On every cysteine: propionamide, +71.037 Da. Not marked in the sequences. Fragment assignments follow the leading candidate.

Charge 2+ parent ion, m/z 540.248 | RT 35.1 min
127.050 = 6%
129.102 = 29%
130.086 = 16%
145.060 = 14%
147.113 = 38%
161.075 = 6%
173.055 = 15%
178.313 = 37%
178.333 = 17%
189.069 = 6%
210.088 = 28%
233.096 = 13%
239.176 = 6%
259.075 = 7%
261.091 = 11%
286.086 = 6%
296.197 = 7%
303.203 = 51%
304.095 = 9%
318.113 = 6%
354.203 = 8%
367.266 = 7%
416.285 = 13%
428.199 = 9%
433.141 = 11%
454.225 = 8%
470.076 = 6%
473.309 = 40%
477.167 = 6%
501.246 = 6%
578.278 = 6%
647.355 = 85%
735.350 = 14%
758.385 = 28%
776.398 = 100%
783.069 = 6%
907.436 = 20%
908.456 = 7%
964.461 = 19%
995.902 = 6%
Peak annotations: 129.102 y1-H2O+, 130.086 y1-NH3+, 145.060 a2+, 147.113 y1+, 161.075 GM-CO internal, 173.055 b2+, 189.069 GM internal, 233.096 ME-CO internal, 261.091 ME internal, 286.086 b3-H2O+, 303.203 y3+, 304.095 b3+, 318.113 GME internal, 416.285 y4+, 433.141 b4+, 454.225 y8++, 473.309 y5+, 647.355 y6+, 758.385 y7-H2O+, 776.398 y7+, 907.436 y8+, 964.461 y9+
Likeliest peptide: N[+0.9840]GMECGIGVK, probability 99%
Modifications: deamidation on N1; Chemical formula: C43H74N12O16S2; Theoretical neutral mass: 1078.4787 Da; Measured neutral mass: 1078.481 Da

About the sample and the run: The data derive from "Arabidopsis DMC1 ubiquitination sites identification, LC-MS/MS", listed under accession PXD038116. The sample: organism: Arabidopsis thaliana; material: recombinant DMC1 protein purified from Escherichia coli; treatment: in vitro ubiquitination assay. Proteins were cut into peptides with trypsin. Source instrument: Orbitrap Fusion Lumos.